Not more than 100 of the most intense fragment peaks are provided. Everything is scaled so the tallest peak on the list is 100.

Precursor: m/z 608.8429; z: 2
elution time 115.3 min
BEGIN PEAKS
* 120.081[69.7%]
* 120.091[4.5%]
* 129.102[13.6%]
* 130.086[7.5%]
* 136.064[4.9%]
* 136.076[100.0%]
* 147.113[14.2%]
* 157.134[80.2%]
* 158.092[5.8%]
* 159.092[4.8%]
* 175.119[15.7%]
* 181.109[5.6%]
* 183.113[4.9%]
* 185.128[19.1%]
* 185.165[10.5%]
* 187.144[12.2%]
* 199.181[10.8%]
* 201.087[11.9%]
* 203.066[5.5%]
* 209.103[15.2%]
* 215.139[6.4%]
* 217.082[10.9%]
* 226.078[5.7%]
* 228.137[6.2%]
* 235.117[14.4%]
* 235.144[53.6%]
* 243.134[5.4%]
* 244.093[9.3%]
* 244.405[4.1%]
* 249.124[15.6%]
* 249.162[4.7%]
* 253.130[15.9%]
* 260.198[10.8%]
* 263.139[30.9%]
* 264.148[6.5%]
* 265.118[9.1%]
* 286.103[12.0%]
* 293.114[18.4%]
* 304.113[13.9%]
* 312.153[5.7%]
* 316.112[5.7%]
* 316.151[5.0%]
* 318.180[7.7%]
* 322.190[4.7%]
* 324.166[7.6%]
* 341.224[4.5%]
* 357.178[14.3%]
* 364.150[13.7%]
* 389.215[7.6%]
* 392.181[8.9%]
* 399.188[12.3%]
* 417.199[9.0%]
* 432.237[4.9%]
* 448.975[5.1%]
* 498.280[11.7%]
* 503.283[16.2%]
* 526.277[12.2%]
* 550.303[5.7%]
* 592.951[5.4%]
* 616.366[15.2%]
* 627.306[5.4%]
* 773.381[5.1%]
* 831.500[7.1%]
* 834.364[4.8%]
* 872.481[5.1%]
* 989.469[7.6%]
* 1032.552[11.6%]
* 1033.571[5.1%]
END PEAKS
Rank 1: ALSDTLINELK
Confidence: confident
Competing matches: none close
PTMs: none | Formula: C53H93N13O19 | Calculated monoisotopic mass: 1215.6711 Da | Error: +0.1 ppm | Backbone bonds with an ion: 5 of 10 | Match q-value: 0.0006 | Source protein: FMN dependent NADH:quinone oxidoreductase (acpD, B4ETS1) | Residues: 75-85 | Measured neutral mass: 1215.671 Da | Order taken from the database: A1-L2, S3-L6, N8-E9
Explained peaks: y1-H2O at 129.102; y1-NH3 at 130.086; y1 at 147.113; a2 at 157.134; b2 at 185.128; y2 at 260.198; y4 at 503.283; y5 at 616.366; y9 at 1032.552

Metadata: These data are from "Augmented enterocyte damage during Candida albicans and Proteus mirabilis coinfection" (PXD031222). Species in the dataset: Candida albicans and Proteus mirabilis HI4320. Recorded for this sample: strain: HI4320; medium: KBM cell culture medium; treatment: none (unconditioned medium); time: 5 h. Digestion enzyme: trypsin. Spectrometer: Q Exactive HF.